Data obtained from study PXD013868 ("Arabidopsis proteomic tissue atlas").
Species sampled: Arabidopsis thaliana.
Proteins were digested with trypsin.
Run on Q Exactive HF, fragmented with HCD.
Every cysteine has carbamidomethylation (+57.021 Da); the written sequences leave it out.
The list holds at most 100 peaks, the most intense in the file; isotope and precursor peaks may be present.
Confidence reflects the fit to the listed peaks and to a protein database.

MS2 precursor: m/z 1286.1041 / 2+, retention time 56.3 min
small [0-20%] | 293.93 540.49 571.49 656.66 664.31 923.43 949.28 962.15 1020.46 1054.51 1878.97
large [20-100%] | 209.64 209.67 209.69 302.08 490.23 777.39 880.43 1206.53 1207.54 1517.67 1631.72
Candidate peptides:
* LVENNGAEINPDVGEQDSSISNNR [90%]
Modifications: none
Share of listed intensity explained: 47%
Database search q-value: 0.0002
Order not shown by the fragments: L1-I9, P11-V13, G14-E15, Q16-D17, S18-I20, S21-R24
Matched peaks: 1517.67 y14 | 490.23 y4 | 1631.72 y15 | 1206.53 y11 | 777.39 y7 | 1207.54 y11 M+1 | 1020.46 y9 | 1054.51 b10